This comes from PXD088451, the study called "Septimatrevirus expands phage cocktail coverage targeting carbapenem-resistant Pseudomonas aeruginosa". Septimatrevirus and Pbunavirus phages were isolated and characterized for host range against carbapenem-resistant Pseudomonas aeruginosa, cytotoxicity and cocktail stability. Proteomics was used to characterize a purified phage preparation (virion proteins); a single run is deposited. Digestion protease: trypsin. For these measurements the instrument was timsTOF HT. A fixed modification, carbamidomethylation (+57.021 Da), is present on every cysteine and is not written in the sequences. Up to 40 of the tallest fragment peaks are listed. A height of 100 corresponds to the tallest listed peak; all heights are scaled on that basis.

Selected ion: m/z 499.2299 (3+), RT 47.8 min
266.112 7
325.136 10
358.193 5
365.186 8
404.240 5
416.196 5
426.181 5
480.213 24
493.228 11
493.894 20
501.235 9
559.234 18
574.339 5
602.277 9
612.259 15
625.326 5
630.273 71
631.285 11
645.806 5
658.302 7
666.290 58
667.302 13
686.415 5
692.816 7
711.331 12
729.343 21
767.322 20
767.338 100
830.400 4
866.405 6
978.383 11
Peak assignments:
* 325.136 = y5-NH3++
* 365.186 = y3+
* 480.213 = y4+
* 493.228 = p-H2O+++
* 559.234 = b5+
* 602.277 = a6+
* 612.259 = b6-H2O+
* 630.273 = b6+
* 666.290 = y5+
* 711.331 = b7-H2O+
* 729.343 = b7+
* 767.338 = y6+
* 830.400 = b8+
* 866.405 = y7+
Interpretation: DGKEEAVTWDSMK
Certainty: 0.99
Modified residues: none; Molecular formula: C63H98N16O24S; Precursor mass error: +1.2 ppm; Intensity explained: 72%; Cleavages seen: 6 of 12; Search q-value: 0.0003; Measured neutral mass: 1494.668 Da; Order not shown by the fragments: D1-E5, S11-K13